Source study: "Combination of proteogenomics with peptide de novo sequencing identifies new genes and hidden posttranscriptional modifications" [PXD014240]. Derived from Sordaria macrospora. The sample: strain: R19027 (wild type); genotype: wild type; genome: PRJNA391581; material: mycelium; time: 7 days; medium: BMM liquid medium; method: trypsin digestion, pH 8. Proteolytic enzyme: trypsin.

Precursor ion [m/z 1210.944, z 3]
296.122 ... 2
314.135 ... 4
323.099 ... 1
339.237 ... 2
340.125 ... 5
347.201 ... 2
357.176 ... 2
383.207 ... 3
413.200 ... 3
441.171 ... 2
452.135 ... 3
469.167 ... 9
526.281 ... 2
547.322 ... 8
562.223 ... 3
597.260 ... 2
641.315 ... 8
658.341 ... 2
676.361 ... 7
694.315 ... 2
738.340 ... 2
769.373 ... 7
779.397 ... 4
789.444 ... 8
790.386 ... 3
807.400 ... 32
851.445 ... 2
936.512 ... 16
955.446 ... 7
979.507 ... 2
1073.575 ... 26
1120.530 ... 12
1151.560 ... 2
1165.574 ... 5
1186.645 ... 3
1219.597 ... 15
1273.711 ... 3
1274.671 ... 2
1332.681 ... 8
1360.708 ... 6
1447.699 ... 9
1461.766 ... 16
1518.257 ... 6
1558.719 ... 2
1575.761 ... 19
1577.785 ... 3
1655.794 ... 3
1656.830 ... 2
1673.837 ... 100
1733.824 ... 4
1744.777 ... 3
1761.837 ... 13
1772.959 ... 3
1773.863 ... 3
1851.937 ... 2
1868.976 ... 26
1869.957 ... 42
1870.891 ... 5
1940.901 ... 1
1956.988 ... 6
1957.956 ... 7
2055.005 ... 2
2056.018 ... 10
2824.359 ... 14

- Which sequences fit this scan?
  1. (pyro)-QNNEKPIPSEVLDQWPVPDTSSIHFIESLTAR (very strong, 99%)

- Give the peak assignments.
  internal PSE-H2O 296.122 | internal PSE 314.135 | b3-NH3 323.099 | internal KPI 339.237 | b3 340.125 | y3 347.201 | internal LDQ 357.176 | internal WPV 383.207 | internal PSEV 413.200 | a4 441.171 | b4-NH3 452.135 | b4 469.167 | internal PSEVL 526.281 | y5 547.322 | b5 597.260 | internal PSEVLD 641.315 | y6-H2O 658.341 | y6 676.361 | b6 694.315 | a7 779.397 | y7 789.444 | b7-NH3 790.386 | b7 807.400 | y8 936.512 | y9 1073.575 | b10 1120.530 | y10 1186.645 | b11 1219.597 | y11 1273.711 | b12 1332.681 | y12 1360.708 | b13 1447.699 | y13 1461.766 | b14-NH3 1558.719 | b14 1575.761 | y15-NH3 1656.830 | y15 1673.837 | b15 1761.837 | y17-H2O 1851.937 | y17 1869.957 | b17-NH3 1940.901 | b17 1957.956 | b18 2055.005 | y18 2056.018 | y25 2824.359